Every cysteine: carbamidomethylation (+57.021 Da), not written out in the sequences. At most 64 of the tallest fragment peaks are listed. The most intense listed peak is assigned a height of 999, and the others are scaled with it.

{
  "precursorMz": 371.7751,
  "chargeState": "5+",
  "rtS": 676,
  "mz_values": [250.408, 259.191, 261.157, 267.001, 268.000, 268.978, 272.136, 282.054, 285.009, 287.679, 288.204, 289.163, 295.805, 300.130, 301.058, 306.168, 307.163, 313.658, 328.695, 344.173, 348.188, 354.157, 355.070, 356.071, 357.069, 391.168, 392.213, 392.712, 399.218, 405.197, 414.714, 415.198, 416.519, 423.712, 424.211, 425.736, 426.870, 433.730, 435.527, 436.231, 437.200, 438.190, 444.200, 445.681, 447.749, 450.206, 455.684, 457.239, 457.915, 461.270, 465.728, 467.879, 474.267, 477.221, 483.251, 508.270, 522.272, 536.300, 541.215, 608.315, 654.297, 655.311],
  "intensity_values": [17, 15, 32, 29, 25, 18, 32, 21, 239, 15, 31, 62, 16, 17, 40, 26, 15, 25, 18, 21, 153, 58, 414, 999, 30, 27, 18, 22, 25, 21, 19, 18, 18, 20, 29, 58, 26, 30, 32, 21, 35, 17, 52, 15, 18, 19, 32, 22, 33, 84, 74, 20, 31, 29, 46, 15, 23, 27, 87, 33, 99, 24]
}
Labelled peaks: 289.163 [y2] | 436.231 [y3] | 608.315 [y5] | 423.712 [y7(2+)] | 391.168 [b7(2+)] | 455.684 [b8(2+)] | 416.519 [b11(3+)] | 450.206 [b12(3+)] | 272.136 [y2-NH3] | 414.714 [y7-H2O(2+)] | 415.198 [y7-NH3(2+)]
Suggested sequence: DAEHRGDEVTHTAFNR (probable)
Chemical formula: C76H115N27O28
Monoisotopic mass: 1853.8405 Da
Backbone bonds with an ion: 7 of 15
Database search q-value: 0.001
Protein match: Phosphate transport regulator (MXAN_2281, Q1DA21)
Position in protein: 49-64
Protein's organism: Myxococcus xanthus
Order not shown by the fragments: D1-D7, T10-H11, N15-R16

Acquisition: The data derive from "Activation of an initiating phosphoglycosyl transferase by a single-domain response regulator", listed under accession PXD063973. Taxonomy: Myxococcus xanthus DK 1622. Experimental condition: strain: DK1622 background; material: cells. Digested with trypsin. Instrument: Orbitrap Exploris 480 (fragmentation by HCD).